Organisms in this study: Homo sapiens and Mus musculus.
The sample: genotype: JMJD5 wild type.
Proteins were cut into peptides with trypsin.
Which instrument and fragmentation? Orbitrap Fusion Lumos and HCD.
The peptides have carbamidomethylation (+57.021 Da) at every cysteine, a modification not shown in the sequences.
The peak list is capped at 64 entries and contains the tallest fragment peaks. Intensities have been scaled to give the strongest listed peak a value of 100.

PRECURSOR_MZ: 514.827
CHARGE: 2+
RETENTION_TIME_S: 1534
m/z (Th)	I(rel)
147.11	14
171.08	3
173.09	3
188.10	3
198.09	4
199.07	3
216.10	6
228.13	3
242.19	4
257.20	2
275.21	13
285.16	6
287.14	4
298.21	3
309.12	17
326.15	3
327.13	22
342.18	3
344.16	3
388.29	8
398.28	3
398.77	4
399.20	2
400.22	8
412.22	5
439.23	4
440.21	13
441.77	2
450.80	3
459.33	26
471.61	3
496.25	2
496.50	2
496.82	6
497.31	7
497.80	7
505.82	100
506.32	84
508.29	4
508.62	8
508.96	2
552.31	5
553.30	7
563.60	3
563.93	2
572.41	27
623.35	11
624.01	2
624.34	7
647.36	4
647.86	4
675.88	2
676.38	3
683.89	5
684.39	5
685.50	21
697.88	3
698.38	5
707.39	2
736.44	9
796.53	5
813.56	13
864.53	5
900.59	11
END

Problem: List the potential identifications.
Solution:
#1 QSQLLALKK [99%]

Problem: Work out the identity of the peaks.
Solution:
- 147.11: y1
- 188.10: a2
- 198.09: b2-H2O
- 199.07: b2-NH3
- 216.10: b2
- 242.19: LK internal
- 257.20: y2-H2O
- 275.21: y2
- 298.21: LLA internal
- 326.15: b3-H2O
- 327.13: b3-NH3
- 344.16: b3
- 388.29: y3
- 398.77: y7-NH3(2+)
- 439.23: b4-H2O
- 440.21: b4-NH3
- 441.77: b8(2+)
- 450.80: y8(2+)
- 459.33: y4
- 505.82: parent-H2O(2+)
- 506.32: parent-NH3(2+)
- 552.31: b5-H2O
- 553.30: b5-NH3
- 572.41: y5
- 623.35: b6-H2O
- 624.34: b6-NH3
- 685.50: y6
- 736.44: b7-H2O
- 796.53: y7-NH3
- 813.56: y7
- 864.53: b8-H2O
- 900.59: y8

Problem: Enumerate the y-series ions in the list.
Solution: y1, y2, y3, y4, y5, y6, y7 and y8.

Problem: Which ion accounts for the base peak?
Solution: Assignment for m/z 505.82: parent-H2O(2+), i.e. the whole peptide after loss of water.

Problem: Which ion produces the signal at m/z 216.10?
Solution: The ion b2 accounts for m/z 216.10: the first 2 residues (QS), charge 1+.